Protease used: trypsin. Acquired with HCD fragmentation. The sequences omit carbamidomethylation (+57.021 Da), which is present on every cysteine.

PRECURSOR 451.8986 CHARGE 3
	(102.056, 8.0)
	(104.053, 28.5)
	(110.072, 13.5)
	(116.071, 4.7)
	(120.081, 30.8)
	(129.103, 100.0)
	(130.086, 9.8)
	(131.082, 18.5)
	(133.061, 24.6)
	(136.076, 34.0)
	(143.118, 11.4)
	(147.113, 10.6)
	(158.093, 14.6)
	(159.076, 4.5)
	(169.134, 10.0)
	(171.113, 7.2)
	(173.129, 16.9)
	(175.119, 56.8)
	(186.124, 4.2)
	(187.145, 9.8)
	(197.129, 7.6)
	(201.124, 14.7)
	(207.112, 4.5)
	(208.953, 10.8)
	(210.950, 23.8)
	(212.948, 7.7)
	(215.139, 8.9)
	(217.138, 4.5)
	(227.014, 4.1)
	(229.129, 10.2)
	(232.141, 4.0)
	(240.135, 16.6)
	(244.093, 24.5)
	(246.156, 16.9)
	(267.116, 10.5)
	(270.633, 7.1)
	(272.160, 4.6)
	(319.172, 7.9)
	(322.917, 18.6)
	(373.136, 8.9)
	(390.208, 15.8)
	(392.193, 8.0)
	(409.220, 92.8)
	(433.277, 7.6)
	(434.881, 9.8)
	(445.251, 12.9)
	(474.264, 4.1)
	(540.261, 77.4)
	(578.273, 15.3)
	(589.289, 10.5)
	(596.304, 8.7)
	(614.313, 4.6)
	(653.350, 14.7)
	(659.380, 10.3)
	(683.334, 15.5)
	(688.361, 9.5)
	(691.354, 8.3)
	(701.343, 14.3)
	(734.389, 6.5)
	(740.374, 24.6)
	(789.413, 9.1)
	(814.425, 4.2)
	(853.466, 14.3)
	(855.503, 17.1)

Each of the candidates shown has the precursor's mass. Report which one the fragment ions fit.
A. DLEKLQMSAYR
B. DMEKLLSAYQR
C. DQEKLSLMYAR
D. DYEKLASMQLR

Answer: C
Count the b and y ions that match: 2 for A, 1 for B, 13 for C and 1 for D.

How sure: near certain, 99%
Explained peaks: 175.119 y1+, 246.156 y2+, 409.220 y3+, 540.261 y4+, 270.633 y4++, 653.350 y5+, 740.374 y6+, 853.466 y7+, 244.093 b2+, 373.136 b3+, 614.313 b5+, 701.343 b6+, 814.425 b7+, 158.093 y1-NH3+, 229.129 y2-NH3+, 392.193 y3-NH3+, 596.304 b5-H2O+, 683.334 b6-H2O+, 173.129 int(LS-CO), 201.124 int(LS), 445.251 int(LSLM), 102.056 imm(E), 104.053 imm(M), 136.076 imm(Y)